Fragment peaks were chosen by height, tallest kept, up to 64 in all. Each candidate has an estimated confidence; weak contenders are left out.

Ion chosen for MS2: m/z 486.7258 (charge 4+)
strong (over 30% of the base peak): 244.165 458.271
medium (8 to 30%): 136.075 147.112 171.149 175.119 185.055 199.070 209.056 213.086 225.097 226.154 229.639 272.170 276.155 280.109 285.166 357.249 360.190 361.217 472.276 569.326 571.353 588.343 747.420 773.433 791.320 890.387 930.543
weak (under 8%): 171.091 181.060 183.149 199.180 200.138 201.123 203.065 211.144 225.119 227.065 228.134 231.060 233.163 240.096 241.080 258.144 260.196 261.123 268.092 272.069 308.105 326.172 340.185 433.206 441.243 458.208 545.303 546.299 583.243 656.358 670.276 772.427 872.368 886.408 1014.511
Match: [Acetyl]-NEC[Carbamidomethyl]FLSHKDDSPDLPK (prob. 80%)
Interpreted peaks: 244.165: y2 | 890.387: b15-18^2+ | 147.112: y1 | 357.249: y3 | 569.326: y5 | 226.154: y2-18 | 472.276: y4 | 285.166: y5^2+ | 656.358: y6 | 886.408: y8 | 1014.511: y9 | 268.092: b2-18 | 326.172: internal PDL

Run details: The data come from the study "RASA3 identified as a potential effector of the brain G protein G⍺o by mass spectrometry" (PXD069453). The sample was prepared from Mus musculus. Conditions of this sample: material: whole brain lysate immunoprecipitate; treatment: control IgG IP; extract: gel plug in-gel tryptic digest. Peptides were generated by digestion with trypsin. Which instrument and fragmentation? Q Exactive Plus and HCD.